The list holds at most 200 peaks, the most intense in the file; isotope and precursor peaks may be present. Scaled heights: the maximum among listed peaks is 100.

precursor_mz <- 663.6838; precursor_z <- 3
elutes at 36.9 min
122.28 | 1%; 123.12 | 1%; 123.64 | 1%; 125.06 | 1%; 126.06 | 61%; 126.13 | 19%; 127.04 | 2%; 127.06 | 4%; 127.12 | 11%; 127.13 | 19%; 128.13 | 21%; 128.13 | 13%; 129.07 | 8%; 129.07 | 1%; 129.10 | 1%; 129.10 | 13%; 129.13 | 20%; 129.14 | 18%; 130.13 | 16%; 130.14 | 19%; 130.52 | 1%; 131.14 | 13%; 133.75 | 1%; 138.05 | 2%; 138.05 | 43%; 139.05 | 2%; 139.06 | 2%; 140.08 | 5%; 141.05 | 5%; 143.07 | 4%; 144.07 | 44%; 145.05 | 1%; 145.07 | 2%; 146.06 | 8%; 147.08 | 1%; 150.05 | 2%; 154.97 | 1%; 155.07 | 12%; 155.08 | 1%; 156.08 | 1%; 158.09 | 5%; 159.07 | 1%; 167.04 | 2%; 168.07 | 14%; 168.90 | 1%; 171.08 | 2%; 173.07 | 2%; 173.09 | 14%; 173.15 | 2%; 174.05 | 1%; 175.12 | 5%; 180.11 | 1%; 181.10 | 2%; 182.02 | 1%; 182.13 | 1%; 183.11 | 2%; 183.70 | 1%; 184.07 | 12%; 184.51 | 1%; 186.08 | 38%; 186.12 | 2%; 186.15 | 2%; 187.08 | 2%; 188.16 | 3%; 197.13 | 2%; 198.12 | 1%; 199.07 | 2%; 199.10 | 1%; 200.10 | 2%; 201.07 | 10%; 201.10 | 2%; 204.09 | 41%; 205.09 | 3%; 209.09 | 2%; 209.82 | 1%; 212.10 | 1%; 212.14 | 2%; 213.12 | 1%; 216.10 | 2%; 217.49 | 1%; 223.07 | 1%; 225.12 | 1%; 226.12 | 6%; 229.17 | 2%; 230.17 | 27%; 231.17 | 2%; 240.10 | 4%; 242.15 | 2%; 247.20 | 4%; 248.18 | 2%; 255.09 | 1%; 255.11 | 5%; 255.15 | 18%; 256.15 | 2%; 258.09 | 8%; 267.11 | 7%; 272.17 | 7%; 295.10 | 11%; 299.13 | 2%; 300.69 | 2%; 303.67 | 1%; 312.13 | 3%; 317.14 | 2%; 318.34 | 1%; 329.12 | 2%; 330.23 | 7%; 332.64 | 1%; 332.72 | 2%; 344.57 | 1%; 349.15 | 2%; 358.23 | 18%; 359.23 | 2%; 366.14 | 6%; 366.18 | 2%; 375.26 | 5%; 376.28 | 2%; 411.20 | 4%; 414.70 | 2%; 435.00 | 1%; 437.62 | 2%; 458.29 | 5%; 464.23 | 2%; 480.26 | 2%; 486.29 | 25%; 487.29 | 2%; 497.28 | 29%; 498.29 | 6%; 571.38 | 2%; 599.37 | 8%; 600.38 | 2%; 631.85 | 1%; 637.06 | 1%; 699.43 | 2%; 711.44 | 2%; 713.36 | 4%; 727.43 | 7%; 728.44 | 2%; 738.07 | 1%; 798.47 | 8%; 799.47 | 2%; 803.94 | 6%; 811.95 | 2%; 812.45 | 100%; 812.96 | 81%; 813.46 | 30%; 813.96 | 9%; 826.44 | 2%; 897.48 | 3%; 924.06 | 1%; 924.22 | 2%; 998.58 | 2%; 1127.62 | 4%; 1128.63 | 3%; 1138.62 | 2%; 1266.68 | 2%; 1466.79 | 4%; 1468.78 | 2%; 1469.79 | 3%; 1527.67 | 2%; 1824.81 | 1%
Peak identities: 175.12 y1, 272.17 y2, 497.28 y4, 713.36 y6, 826.44 y7, 897.48 y8, 1138.62 y10, 1266.68 y11, 358.23 b1, 486.29 b2, 599.37 b3, 727.43 b4, 798.47 b5, 998.58 b7, 1127.62 b8, 158.09 y1-NH3, 255.15 y2-NH3, 480.26 y4-NH3, 330.23 a1, 458.29 a2, 571.38 a3, 699.43 a4, 138.05 HexNAc fragment, 144.07 HexNAc fragment, 168.07 HexNAc-2H2O, 186.08 HexNAc-H2O, 204.09 HexNAc, 366.14 HexHexNAc, 812.45 Y0++, 198.12 internal-PQ-CO, 200.10 internal-QA, 226.12 internal-PQ, 242.15 internal-QL, 230.17 cleaved tag, 126.13 tag reporter, 127.12 tag reporter, 127.13 tag reporter, 128.13 tag reporter, 128.13 tag reporter, 129.13 tag reporter, 129.14 tag reporter, 130.13 tag reporter, 130.14 tag reporter, 131.14 tag reporter, 139.06 HexNAc fragment isotope, 145.07 HexNAc fragment isotope, 187.08 HexNAc-H2O isotope, 205.09 HexNAc isotope, 231.17 cleaved tag isotope, 256.15 y2-NH3 isotope, 359.23 b1 isotope, 487.29 b2 isotope, 498.29 y4 isotope, 600.38 b3 isotope, 728.44 b4 isotope, 799.47 b5 isotope, 812.96 Y0++ isotope, 813.46 Y0++ 2nd isotope, 813.96 Y0++ 3rd isotope, 1128.63 b8 isotope
Match: (+229.16)-QQLQALS(+365.13)EPQPR (confidence 90%)
Formula: C81[13C]4H142N21[15N]O32
Cleavages seen: 10 of 11
Protein match: Golgi membrane protein 1 (GOLM1, Q8NBJ4)
Protein positions: 198-209
Organism: Homo sapiens

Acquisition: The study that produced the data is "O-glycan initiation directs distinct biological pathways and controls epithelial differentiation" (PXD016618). The analysed material came from Homo sapiens. The sample: run type: fraction series; strain: HaCaT; material: keratinocyte cell line; extract: Jacalin lectin enriched desialylated O-glycopeptides; method: TMT10plex, Orbitrap Fusion, HCD/ETD; mixed conditions: wild type, GALNT1 knockout, GALNT2 knockout, GALNT3 knockout (three clones each); fraction: high pH fraction 7. Proteolysis was carried out with trypsin.